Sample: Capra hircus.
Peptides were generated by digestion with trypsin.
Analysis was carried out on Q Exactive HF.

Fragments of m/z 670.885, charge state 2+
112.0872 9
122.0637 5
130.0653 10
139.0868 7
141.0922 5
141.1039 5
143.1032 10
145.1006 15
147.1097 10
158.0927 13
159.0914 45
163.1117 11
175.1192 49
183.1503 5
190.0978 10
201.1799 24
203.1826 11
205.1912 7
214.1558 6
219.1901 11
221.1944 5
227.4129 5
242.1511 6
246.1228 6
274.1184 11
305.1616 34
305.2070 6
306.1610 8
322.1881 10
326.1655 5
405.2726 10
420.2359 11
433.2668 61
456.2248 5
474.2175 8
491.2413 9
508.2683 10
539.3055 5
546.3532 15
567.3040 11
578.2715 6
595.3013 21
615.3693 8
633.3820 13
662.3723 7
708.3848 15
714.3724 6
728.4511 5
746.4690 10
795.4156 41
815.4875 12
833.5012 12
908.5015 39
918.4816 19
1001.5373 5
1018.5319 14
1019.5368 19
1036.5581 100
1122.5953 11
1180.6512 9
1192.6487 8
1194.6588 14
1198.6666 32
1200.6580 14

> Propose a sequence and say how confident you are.
(+304.21)-QISLSWFR (99%)

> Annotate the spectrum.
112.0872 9 R-NH3 immonium
122.0637 5 ?
130.0653 10 ?
139.0868 7 ?
141.0922 5 ?
141.1039 5 ?
143.1032 10 ?
145.1006 15 ?
147.1097 10 ?
158.0927 13 y1-NH3
159.0914 45 W immonium
163.1117 11 ?
175.1192 49 y1
183.1503 5 ?
190.0978 10 ?
201.1799 24 ?
203.1826 11 ?
205.1912 7 ?
214.1558 6 ?
219.1901 11 ?
221.1944 5 ?
227.4129 5 ?
242.1511 6 ?
246.1228 6 internal-SW-CO
274.1184 11 internal-SW
305.1616 34 y2-NH3
305.2070 6 ?
306.1610 8 ?
322.1881 10 y2
326.1655 5 ?
405.2726 10 a1
420.2359 11 ?
433.2668 61 b1
456.2248 5 ?
474.2175 8 ?
491.2413 9 y3-NH3
508.2683 10 y3
539.3055 5 ?
546.3532 15 b2
567.3040 11 ?
578.2715 6 y4-NH3
595.3013 21 y4
615.3693 8 b3-H2O
633.3820 13 b3
662.3723 7 prec-NH3++
708.3848 15 y5
714.3724 6 ?
728.4511 5 b4-H2O
746.4690 10 b4
795.4156 41 y6
815.4875 12 b5-H2O
833.5012 12 b5
908.5015 39 y7
918.4816 19 ?
1001.5373 5 ?
1018.5319 14 ?
1019.5368 19 ?
1036.5581 100 ?
1122.5953 11 ?
1180.6512 9 ?
1192.6487 8 ?
1194.6588 14 ?
1198.6666 32 ?
1200.6580 14 ?

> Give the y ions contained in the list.
y1, y2, y3, y4, y5, y6 and y7.